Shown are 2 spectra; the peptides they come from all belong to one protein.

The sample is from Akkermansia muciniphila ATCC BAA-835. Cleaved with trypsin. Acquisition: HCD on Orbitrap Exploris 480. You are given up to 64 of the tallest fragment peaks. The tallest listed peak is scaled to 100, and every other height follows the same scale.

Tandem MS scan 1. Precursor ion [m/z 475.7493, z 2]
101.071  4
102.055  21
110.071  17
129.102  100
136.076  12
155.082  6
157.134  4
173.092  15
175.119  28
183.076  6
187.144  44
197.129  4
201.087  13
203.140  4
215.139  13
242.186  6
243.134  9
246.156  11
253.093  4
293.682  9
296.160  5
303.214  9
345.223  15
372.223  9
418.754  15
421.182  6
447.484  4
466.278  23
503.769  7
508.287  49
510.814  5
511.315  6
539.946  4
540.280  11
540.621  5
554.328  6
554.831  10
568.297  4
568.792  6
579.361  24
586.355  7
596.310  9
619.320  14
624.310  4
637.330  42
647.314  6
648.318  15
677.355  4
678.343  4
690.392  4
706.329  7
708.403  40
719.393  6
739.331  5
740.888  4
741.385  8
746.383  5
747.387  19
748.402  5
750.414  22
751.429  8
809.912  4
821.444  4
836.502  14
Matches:
* EALEYVAR: 0.99
Identified fragments: 175.119 = y1; 246.156 = y2; 345.223 = y3; 508.287 = y4; 637.330 = y5; 750.414 = y6; 821.444 = y7; 201.087 = b2; 619.320 = y5-18; 183.076 = b2-18; 296.160 = b3-18; 102.055 = a1; 173.092 = a2; 136.076 = imm(Y)

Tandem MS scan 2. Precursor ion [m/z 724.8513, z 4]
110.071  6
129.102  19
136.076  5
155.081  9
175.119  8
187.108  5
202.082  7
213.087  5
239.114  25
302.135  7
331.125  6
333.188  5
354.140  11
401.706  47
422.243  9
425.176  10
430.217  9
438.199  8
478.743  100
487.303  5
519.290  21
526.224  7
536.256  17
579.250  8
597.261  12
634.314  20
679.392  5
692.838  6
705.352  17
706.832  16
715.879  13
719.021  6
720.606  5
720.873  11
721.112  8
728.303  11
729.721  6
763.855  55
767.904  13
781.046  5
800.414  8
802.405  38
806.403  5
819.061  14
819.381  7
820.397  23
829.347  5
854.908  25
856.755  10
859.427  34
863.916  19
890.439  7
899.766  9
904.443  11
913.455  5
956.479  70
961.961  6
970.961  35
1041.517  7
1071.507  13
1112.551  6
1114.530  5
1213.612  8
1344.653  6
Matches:
* THDATAMTAAERGVNISVDPGPADSVSAR: 0.99
Identified fragments: 175.119 = y1; 333.188 = y3; 519.290 = y5; 634.314 = y6; 705.352 = y7; 802.405 = y8; 401.706 = y8(2+); 859.427 = y9; 430.217 = y9(2+); 956.479 = y10; 478.743 = y10(2+); 1071.507 = y11; 536.256 = y11(2+); 239.114 = b2; 354.140 = b3; 425.176 = b4; 526.224 = b5; 597.261 = b6; 728.303 = b7; 829.347 = b8; 706.832 = b14(2+); 763.855 = b15(2+); 820.397 = b16(2+); 863.916 = b17(2+); 913.455 = b18(2+); 970.961 = b19(2+); 579.250 = b6-18; 854.908 = b17-18(2+); 904.443 = b18-18(2+); 961.961 = b19-18(2+); 155.081 = int. PG; 187.108 = int. SV; 213.087 = int. DP; 302.135 = int. SVD; 438.199 = int. PGPAD; 110.071 = imm(H)

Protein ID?
Type II and III secretion system protein (Amuc_1638, B2UM14).

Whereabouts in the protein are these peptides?
THDATAMTAAERGVNISVDPGPADSVSAR (285-313), EALEYVAR (331-338).

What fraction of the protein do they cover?
Of the 833 residues in the protein, the peptides cover 37, or 4%.